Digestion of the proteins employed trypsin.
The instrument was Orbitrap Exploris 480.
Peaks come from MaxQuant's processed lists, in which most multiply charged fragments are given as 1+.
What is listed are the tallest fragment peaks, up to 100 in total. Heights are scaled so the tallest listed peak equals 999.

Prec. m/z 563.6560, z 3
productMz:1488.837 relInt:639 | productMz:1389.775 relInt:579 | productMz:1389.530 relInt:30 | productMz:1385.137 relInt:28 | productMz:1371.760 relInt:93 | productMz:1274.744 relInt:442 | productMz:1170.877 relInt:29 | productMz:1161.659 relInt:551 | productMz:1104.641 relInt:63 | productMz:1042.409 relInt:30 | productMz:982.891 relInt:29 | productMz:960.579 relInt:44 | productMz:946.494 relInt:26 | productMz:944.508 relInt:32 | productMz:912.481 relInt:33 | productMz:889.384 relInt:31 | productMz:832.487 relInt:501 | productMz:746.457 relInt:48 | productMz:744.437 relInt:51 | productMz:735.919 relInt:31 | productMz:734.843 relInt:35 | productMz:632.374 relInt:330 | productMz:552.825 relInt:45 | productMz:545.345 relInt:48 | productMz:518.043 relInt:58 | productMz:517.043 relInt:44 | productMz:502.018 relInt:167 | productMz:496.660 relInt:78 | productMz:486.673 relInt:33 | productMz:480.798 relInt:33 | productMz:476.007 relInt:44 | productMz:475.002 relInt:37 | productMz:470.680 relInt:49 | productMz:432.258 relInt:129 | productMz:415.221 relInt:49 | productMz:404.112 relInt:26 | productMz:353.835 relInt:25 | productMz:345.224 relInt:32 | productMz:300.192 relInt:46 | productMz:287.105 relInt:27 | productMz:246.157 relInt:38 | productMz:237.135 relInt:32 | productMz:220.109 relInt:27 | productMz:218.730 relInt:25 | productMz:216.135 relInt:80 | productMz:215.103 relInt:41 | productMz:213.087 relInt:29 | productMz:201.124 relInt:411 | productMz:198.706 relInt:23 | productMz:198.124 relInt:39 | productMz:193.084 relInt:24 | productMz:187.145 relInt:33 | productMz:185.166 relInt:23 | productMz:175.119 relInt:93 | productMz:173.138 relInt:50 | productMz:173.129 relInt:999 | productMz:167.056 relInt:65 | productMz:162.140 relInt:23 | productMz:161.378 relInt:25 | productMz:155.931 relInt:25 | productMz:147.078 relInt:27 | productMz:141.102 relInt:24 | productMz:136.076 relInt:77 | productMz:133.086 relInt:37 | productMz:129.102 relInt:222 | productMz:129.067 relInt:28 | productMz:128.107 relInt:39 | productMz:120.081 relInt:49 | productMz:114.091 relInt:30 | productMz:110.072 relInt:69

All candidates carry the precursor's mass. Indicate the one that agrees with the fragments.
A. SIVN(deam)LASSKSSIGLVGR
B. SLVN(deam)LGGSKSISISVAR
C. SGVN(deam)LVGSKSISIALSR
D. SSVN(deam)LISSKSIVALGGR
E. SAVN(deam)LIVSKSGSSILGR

B
Matched b and y ions: 8 for A, 19 for B, 1 for C, 1 for D and 4 for E.

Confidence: 0.99
Marked peaks: 173.129 [a2] | 1488.837 [y15] | 1389.775 [y14] | 1161.659 [y12] | 832.487 [y8] | 1274.744 [y13] | 201.124 [b2] | 632.374 [y6] | 432.258 [y4] | 175.119 [y1] | 1371.760 [y14-H2O] | 216.135 [int. SK] | 1104.641 [y11] | 415.221 [b4] | 545.345 [y5] | 300.192 [b3] | 552.825 [y11++] | 960.579 [y9] | 215.103 [int. VN(deam)] | 198.124 [int. SK-H2O] | 246.157 [y2] | 480.798 [y9++] | 345.224 [y3] | 944.508 [b10] | 735.919 [y15-H2O++]